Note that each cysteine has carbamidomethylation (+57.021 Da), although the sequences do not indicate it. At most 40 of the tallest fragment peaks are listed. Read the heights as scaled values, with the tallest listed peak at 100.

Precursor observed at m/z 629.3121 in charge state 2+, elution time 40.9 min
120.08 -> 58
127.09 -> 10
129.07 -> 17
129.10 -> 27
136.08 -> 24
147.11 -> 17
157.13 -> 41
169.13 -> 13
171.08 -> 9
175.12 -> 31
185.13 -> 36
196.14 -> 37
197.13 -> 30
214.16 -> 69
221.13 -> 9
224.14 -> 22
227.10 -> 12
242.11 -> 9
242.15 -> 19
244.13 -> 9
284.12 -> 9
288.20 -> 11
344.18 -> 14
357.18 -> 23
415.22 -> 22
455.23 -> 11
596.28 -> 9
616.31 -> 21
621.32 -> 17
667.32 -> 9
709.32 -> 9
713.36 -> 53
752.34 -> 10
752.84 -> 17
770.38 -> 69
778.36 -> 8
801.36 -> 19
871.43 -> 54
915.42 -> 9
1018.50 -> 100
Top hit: HCNMILENVK
Match confidence: about even
Annotated peaks: [(129.10, "y1-H2O"), (147.11, "y1")]

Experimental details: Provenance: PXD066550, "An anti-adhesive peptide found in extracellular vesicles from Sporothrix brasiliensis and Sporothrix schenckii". Sampled organism(s): Sporothrix sp. The digestion used trypsin. Acquisition details: instrument Orbitrap Exploris 480, fragmentation HCD.